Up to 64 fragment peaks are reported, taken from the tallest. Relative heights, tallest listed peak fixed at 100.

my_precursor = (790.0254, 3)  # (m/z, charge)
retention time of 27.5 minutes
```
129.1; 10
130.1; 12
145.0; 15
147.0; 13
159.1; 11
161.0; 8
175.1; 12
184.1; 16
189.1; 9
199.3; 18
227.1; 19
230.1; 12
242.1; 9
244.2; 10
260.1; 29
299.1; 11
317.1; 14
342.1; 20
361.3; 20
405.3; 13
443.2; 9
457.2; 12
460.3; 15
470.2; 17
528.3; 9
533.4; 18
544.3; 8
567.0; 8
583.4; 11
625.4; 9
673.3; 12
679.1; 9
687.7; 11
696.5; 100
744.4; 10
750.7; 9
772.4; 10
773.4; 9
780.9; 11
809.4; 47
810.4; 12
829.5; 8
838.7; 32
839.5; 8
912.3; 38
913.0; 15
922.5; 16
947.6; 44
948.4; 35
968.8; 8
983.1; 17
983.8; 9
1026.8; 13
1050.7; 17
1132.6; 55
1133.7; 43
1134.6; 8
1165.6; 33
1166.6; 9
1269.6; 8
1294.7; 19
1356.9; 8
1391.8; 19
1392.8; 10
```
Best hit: GSGDSAAFTSMSHPEESTEVTLK
Probability: 0.99
Modifications: none; Error: +0.3 ppm; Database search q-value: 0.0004; From protein: AHNAK nucleoprotein 2 (Ahnak2, A0A7N9VR94); Protein's organism: Mus musculus; Measured neutral mass: 2367.054 Da; Order not fixed by the main ion series: G1-S2, G3-D4, T9-S10, P14-E19
Explained peaks: y1 (147.0); y2 (260.1); y3 (361.3); y4 (460.3); y10 (1132.6); y10(2+) (567.0); y11 (1269.6); y12(2+) (679.1); y13(2+) (744.4); y15(2+) (838.7); y16(2+) (912.3); y17(2+) (947.6); y18(2+) (983.1); y19(2+) (1026.8); b2 (145.0); b4 (317.1); y1-H2O (129.1); y1-NH3 (130.1); y2-H2O (242.1); y6-NH3 (673.3); y15-H2O(2+) (829.5); b3-H2O (184.1); b4-H2O (299.1); b6-H2O (457.2); b7-H2O (528.3); y10+i (1133.7)

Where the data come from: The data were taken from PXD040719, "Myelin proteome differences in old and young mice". The sample material stems from Mus musculus. The study asks how the peripheral nerve myelin proteome changes with ageing in mice. Myelin fractions were isolated from pooled sciatic nerves of young (2-3 months) and old (18 months) mice, with three pools per age, and analysed by label-free proteomics. The sample: strain: C57BL/6J; material: sciatic nerve myelin fraction (pooled nerves); extract: myelin isolated by sucrose gradient ultracentrifugation. The proteins had been digested by trypsin. The measurements used Orbitrap Fusion Lumos as the mass spectrometer and HCD for fragmentation. Fragment masses are of low resolution, good to about 0.5 m/z.